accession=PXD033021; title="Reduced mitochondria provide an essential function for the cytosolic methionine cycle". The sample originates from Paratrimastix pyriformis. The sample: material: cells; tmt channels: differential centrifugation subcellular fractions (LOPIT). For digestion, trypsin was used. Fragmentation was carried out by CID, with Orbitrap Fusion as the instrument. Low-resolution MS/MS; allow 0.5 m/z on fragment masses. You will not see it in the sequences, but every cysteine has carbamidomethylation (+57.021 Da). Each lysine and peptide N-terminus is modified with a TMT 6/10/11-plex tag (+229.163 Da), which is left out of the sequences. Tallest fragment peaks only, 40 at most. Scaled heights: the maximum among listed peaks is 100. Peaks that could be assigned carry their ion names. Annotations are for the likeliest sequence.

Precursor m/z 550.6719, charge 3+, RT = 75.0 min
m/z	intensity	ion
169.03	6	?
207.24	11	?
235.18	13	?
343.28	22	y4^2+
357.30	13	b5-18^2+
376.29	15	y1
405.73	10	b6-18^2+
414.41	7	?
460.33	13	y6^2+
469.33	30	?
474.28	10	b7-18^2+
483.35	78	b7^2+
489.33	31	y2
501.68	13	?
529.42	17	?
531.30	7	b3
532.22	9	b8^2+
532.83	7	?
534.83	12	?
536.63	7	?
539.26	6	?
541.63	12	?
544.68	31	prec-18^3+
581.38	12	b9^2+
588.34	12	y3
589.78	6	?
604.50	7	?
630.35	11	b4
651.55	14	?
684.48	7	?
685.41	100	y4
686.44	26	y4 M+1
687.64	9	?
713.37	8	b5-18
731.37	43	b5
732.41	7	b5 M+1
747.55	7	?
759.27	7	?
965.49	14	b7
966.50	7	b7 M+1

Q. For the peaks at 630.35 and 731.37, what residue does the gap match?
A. The peaks are 101.02 apart, matching threonine (T) with residue mass 101.05.

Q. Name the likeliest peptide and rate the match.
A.
1. DSVVTPHPVLK (almost certain)

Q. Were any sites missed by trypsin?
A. Count: 0.